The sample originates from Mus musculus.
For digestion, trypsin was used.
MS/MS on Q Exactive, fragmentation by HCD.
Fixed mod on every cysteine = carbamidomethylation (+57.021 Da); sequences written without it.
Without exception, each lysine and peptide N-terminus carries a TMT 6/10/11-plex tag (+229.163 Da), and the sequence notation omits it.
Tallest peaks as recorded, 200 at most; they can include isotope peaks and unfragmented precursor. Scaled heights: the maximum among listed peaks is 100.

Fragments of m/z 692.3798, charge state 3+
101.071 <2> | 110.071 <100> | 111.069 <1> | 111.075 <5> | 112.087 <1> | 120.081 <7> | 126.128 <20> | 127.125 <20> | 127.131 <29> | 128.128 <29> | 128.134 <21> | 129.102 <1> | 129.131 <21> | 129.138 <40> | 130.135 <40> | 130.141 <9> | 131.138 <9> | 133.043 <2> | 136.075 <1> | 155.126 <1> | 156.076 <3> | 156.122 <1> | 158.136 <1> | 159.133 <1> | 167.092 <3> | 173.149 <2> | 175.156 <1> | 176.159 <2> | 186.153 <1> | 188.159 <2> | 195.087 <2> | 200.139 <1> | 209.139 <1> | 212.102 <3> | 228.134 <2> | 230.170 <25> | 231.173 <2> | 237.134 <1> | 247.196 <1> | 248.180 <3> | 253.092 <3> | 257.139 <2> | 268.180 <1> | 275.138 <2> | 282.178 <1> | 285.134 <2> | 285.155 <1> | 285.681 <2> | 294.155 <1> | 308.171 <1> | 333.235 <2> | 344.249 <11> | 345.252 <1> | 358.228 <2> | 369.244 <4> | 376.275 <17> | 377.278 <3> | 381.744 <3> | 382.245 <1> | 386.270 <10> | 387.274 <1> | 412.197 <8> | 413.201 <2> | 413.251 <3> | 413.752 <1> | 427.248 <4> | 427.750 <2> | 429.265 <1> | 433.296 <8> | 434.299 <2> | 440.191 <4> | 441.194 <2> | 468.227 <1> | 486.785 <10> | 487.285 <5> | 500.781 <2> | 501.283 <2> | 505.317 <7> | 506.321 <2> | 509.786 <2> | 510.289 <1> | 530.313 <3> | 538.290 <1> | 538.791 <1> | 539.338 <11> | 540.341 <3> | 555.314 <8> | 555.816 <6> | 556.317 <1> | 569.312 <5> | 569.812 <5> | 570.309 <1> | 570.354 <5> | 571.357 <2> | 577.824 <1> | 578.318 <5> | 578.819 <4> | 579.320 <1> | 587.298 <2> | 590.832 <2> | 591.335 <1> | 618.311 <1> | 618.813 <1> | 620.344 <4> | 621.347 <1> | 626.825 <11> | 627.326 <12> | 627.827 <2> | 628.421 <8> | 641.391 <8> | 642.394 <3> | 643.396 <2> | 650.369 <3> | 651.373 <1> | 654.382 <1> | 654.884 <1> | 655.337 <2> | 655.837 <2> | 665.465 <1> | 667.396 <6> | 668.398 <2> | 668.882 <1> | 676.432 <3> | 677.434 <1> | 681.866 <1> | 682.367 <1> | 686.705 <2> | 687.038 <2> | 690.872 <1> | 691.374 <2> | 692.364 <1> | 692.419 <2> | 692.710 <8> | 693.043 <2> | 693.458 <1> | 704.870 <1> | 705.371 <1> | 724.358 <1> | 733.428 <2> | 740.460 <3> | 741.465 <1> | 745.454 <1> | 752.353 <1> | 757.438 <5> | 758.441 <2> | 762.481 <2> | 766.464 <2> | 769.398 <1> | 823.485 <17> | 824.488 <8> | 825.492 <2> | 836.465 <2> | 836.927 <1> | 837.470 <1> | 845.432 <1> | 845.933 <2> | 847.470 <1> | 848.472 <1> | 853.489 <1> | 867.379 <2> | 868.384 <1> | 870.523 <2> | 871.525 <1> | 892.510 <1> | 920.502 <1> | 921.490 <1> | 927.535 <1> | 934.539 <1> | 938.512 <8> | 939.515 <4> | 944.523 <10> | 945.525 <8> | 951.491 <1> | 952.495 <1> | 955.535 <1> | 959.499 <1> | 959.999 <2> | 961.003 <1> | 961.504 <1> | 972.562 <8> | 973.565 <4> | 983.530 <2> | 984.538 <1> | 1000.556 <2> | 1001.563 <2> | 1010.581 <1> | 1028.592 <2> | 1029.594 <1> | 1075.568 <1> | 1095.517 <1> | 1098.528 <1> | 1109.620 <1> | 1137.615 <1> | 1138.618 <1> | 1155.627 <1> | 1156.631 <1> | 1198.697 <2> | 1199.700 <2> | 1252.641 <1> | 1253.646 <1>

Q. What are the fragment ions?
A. 110.071 is immonium H, 129.138 is reporter, 130.135 is reporter, 127.131 is reporter, 128.128 is reporter, 230.170 is tag ion, 128.134 is reporter, 129.131 is reporter, 127.125 is reporter, 126.128 is reporter, 376.275 is y1, 823.485 is y5, 627.326 is b8^2 M+1, 626.825 is b8^2, 539.338 is y2, 386.270 is b1, 130.141 is reporter, 131.138 is reporter, 938.512 is y6, 824.488 is y5 M+1, 972.562 is a6, 120.081 is immonium F, 667.396 is y3, 111.075 is immonium H M+1, 569.312 is b7^2, 569.812 is b7^2 M+1, 427.248 is b5^2, 939.515 is y6 M+1, 973.565 is a6 M+1, 253.092 is internal HN[Deamidated], 540.341 is y2 M+1, 650.369 is y3-NH3, 676.432 is b4-NH3, 377.278 is y1 M+1, 836.465 is b5-NH3, 133.043 is immonium C(cam), 668.398 is y3 M+1, 1000.556 is b6, 500.781 is b6^2, 686.705 is p-NH3^3, 427.750 is b5^2 M+1, 627.827 is b8^2 M+2, 655.837 is b9^2 M+1, 1001.563 is b6 M+1, 687.038 is p-NH3^3 M+1, 655.337 is b9^2, 766.464 is y4, 231.173 is tag ion M+1, 845.933 is y12^2 M+1, 101.071 is immonium Q, 825.492 is a5, 501.283 is b6^2 M+1, 983.530 is b6-NH3, 285.134 is internal FH, 228.134 is internal VQ, 257.139 is internal FH-CO, 387.274 is b1 M+1, 538.290 is y7^2, 984.538 is b6-NH3 M+1, 618.311 is b8-NH3^2, 921.490 is y6-NH3, 285.155 is internal GVQ, 853.489 is b5, 1138.618 is b7 M+1, 1137.615 is b7, 1252.641 is b8, 468.227 is internal PPLC, 136.075 is immonium Y, 1253.646 is b8 M+1, 845.432 is y12^2, 837.470 is b5-NH3 M+1, 618.813 is b8-NH3^2 M+1, 705.371 is b10^2 M+1, 538.791 is y7^2 M+1, 570.309 is b7^2 M+2, 1109.620 is a7, 651.373 is y3-NH3 M+1, 704.870 is b10^2, 677.434 is b4-NH3 M+1, 282.178 is b3-NH3^2, 112.087 is immonium R-NH3, 1075.568 is y7, 200.139 is internal VQ-CO, 752.353 is internal PPLCFH, 836.927 is y12-NH3^2

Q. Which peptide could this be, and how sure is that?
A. RPPLCFHN[Deamidated]GVQYK
Probability correct: 0.99